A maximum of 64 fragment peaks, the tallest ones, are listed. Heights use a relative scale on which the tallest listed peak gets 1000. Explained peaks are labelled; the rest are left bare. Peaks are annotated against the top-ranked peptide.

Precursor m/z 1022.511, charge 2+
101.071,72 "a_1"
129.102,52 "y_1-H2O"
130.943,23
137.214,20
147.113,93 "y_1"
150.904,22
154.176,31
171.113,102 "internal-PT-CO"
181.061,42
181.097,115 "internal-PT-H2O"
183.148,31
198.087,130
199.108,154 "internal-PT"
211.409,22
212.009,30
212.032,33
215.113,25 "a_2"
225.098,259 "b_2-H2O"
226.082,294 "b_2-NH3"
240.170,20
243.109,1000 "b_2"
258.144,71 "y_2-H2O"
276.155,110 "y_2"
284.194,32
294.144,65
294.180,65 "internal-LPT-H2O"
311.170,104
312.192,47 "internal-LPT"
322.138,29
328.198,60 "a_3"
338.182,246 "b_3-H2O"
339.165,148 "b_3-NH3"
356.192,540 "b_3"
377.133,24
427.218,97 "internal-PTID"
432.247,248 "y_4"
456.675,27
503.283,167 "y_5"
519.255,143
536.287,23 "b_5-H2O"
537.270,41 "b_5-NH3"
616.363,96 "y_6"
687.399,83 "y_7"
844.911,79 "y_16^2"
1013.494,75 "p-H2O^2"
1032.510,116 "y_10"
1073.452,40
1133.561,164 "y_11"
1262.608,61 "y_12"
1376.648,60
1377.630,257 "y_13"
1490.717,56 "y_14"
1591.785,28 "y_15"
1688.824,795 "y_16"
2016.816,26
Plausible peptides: {"QNLPTIDQ[Deamidated]TSEEALAGVEK": "99%"}
PTMs: deamidation on Q8
Molecular formula: C86H142N22O35
Calculated mass: 2043.0008 Da
From protein: Transketolase (tkt, P45694)
Residues: 521-539
Taxon: Bacillus subtilis
Measured neutral mass: 2043.007 Da

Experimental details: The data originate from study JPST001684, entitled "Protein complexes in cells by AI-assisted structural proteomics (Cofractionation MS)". Species of origin: Bacillus subtilis subsp. subtilis str. 168. Recorded for this sample: strain: 168. Proteins were digested with trypsin. Instrument for these spectra: Q Exactive.